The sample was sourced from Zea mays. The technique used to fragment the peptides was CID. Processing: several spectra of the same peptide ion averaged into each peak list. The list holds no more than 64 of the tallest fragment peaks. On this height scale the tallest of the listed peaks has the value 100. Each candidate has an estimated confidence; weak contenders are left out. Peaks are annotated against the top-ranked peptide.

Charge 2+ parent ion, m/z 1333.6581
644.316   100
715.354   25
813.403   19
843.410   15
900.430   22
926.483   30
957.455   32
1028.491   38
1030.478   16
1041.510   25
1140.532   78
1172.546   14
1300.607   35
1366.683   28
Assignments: 644.316 -> y(6); 715.354 -> y(7); 813.403 -> b(10); 843.410 -> y(9); 900.430 -> y(10); 926.483 -> b(11); 957.455 -> y(11); 1028.491 -> y(12); 1041.510 -> b(12); 1140.532 -> y(27) 2+; 1172.546 -> b(13); 1300.607 -> b(15); 1366.683 -> y(16)
Sequence: LSSVPSGGGAIDMGAPAAVAGGGAAPAEEAK
How sure: probable
Modified residues: none; Chemical formula: C112H184N32O41S; Calculated monoisotopic mass: 2665.3017 Da; Explained intensity: 97%; Species: Zea mays